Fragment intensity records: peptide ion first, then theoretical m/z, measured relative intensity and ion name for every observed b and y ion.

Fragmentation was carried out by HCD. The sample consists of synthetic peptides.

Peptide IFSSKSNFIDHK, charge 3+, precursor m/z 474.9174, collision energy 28
147.113 5 (y1)
261.160 13 (b2)
284.172 26 (y2)
399.199 5 (y3)
494.764 7 (y8^2)
512.283 4 (y4)
538.280 10 (y9^2)
581.796 100 (y10^2)
655.330 79 (y11^2)
659.351 3 (y5)
764.394 2 (b7)
773.394 3 (y6)
860.426 15 (y7)
911.462 2 (b8)
988.521 2 (y8)

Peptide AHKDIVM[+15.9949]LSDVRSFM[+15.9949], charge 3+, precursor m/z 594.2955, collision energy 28
166.053 100 (y1)
209.103 32 (b2)
332.692 7 (b6^2)
406.210 32 (b7^2)
462.752 30 (b8^2)
506.268 17 (b9^2)
556.255 19 (y4)
559.254 12 (y9^2)
563.782 11 (b10^2)
655.323 30 (y5)
664.378 17 (b6)
770.350 48 (y6)
786.892 31 (y13^2)
808.417 17 (b14^2)
857.382 82 (y7)
970.466 36 (y8)
1117.502 9 (y9)

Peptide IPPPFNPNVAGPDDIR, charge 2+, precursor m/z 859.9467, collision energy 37
175.119 16 (y1)
211.144 16 (b2)
288.203 100 (y2)
308.197 2 (b3)
403.230 14 (y3)
527.270 4 (y10^2)
584.291 1 (y11^2)
615.310 3 (y5)
672.331 14 (y6)
706.352 4 (y13^2)
743.368 18 (y7)
754.878 76 (y14^2)
803.405 17 (y15^2)
842.437 7 (y8)
956.480 5 (y9)
1053.532 53 (y10)
1167.575 15 (y11)
1314.644 10 (y12)
1411.696 35 (y13)
1508.749 53 (y14)

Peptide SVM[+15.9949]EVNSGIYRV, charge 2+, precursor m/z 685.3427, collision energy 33
187.108 16 (b2)
274.187 7 (y2)
334.143 20 (b3)
437.251 15 (y3)
463.186 18 (b4)
550.335 4 (y4)
562.254 3 (b5)
592.292 4 (y10^2)
607.356 21 (y5)
694.388 29 (y6)
763.329 1 (b7)
808.431 100 (y7)
907.500 46 (y8)
1036.542 46 (y9)
1183.578 15 (y10)